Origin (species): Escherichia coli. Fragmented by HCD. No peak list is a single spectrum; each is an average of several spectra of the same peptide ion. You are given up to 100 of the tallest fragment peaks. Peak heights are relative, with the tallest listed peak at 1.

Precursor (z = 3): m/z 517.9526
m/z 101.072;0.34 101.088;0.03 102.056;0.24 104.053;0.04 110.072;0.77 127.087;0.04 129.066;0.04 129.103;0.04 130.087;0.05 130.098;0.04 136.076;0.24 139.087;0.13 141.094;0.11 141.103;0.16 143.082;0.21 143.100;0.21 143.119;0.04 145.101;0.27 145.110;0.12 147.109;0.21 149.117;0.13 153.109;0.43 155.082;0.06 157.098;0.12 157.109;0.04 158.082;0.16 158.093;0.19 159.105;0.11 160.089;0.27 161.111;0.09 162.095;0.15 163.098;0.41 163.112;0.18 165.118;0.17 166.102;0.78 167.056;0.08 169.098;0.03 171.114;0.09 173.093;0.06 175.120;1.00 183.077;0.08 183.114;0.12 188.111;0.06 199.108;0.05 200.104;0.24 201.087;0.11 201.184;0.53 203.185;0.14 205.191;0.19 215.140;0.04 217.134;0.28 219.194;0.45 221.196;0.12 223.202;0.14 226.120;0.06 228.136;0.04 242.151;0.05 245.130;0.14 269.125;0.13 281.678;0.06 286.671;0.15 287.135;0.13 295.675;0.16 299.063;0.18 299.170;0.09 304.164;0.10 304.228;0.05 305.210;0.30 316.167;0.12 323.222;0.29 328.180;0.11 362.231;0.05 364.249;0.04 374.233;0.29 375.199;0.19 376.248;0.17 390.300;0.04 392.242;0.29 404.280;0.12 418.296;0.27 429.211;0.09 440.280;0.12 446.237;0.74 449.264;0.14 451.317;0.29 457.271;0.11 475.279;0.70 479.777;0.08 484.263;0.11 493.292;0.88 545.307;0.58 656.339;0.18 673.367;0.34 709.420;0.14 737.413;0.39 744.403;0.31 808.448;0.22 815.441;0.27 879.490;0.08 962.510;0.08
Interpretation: [iTRAQ8plex]-STPFAAQVAAER
Assignment confidence: confident, 99%
Calculated mass: 1550.8360 Da
Intensity explained: 41%
Bond coverage: 11 of 11
Taxon: Escherichia coli
Assigned peaks: Q immonium at 101.072, E immonium at 102.056, y1-H2O at 157.109, y1-NH3 at 158.093, y1 at 175.120, int VAA at 242.151, y2-NH3 at 287.135, int AQV at 299.170, y2 at 304.164, whole tag at 305.210, int PFA at 316.167, y6-H2O^2+ at 328.180, a1 at 364.249, y3 at 375.199, b1 at 392.242, y4-NH3 at 429.211, y4 at 446.237, b2-H2O at 475.279, b2 at 493.292, y5 at 545.307, y6-NH3 at 656.339, y6 at 673.367, a4 at 709.420, b4 at 737.413, y7 at 744.403, b5 at 808.448, y8 at 815.441, b6 at 879.490, y9 at 962.510